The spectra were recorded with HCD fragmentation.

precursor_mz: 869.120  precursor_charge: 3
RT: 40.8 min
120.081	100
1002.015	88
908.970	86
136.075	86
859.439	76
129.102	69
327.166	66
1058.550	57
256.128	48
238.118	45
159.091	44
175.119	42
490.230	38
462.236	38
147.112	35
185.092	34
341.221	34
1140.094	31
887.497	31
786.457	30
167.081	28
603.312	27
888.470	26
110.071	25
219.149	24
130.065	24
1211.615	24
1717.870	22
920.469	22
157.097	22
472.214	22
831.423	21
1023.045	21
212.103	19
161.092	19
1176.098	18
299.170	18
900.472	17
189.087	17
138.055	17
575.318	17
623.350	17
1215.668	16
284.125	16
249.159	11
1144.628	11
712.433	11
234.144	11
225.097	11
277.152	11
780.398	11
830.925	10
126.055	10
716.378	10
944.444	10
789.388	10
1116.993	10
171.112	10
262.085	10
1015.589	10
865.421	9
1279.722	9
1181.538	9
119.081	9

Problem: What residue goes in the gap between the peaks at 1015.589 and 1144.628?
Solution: gap=129.039; residue=glutamate (E); residue mass=129.043

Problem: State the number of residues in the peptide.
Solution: 25 amino acid residues.

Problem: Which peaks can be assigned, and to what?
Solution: {"175.119": "y1", "786.457": "y7", "887.497": "y8", "1015.589": "y9", "1144.628": "y10", "1215.668": "y11", "716.378": "y13^2", "780.398": "y15^2", "830.925": "y16^2", "1717.870": "y17", "859.439": "y17^2", "908.970": "y18^2", "1002.015": "y19^2", "1058.550": "y20^2", "1140.094": "y21^2", "185.092": "b2", "256.128": "b3", "327.166": "b4", "490.230": "b5", "603.312": "b6", "789.388": "b7", "888.470": "b8", "900.472": "y18-NH3^2", "167.081": "b2-H2O", "238.118": "b3-H2O", "472.214": "b5-H2O", "157.097": "a2", "299.170": "a4", "462.236": "a5", "575.318": "a6", "249.159": "internal YL-CO", "277.152": "internal YL", "136.075": "Imm-Y", "159.091": "Imm-W"}

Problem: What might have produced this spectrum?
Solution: PSAAYLWVGTGASEAEKTGAQELLR (prob. 90%)

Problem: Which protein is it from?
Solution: Gelsolin (GSN, P06396), residues 599 to 623.

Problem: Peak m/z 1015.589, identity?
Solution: The ion y9 accounts for m/z 1015.589: the last 9 residues (KTGAQELLR), charge 1+.